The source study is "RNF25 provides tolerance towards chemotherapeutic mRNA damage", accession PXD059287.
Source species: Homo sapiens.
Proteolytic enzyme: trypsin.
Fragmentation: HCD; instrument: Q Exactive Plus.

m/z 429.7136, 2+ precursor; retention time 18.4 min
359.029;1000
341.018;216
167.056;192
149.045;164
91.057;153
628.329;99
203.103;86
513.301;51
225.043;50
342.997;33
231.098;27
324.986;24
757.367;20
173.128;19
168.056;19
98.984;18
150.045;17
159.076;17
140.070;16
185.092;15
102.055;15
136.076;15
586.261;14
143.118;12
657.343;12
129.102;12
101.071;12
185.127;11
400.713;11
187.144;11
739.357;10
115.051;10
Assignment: TEDGGLTR(+10)
Estimated confidence: probable, 85%
Other contenders: n/a
Modified residues: a heavy SILAC label on R8 | Molecular formula: C27[13C]6H57N7[15N]4O15 | Matched intensity: 13% | Bond coverage: 4 of 7 | Protein: ATPase PAAT (PAAT, Q9H8K7) | Residues: 5-12 | Species: Homo sapiens | Neutral mass: 857.413 Da
Ion assignments: 102.055 -> imm(E), 185.127 -> y1, 203.103 -> a2, 231.098 -> b2, 513.301 -> y5, 628.329 -> y6, 739.357 -> y7-H2O, 757.367 -> y7